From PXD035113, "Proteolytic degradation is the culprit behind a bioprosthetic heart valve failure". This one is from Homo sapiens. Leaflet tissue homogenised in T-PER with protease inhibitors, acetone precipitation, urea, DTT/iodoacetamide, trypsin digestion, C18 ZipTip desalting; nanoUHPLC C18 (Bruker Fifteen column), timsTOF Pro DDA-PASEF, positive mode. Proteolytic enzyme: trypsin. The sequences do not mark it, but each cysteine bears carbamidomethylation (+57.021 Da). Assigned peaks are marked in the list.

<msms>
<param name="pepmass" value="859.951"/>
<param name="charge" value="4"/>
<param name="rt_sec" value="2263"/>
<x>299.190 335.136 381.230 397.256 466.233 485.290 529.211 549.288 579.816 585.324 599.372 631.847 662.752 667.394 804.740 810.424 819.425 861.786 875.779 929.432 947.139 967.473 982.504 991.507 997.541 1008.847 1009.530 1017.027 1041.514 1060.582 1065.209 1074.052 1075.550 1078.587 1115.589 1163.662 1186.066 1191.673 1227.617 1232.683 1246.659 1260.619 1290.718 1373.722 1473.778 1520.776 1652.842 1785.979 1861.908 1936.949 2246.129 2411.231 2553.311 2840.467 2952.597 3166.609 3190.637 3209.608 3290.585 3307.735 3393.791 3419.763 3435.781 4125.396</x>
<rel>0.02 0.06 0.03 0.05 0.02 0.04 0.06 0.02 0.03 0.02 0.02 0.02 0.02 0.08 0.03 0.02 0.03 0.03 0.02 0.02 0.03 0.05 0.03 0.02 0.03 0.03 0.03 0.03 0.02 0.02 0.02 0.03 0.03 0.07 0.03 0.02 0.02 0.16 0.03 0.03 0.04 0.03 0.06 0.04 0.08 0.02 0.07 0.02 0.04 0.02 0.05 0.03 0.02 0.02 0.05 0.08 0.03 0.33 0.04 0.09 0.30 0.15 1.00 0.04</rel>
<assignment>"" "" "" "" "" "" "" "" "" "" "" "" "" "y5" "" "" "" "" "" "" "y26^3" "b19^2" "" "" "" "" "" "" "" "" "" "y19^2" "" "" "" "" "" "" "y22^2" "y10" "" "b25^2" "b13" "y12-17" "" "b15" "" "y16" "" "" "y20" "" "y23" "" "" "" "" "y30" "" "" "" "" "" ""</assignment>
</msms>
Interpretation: KVADALTNAVAHVDDMPNALSALSDLHAHK[Carbamyl]LR, unlikely, 35% or other, likely, 65%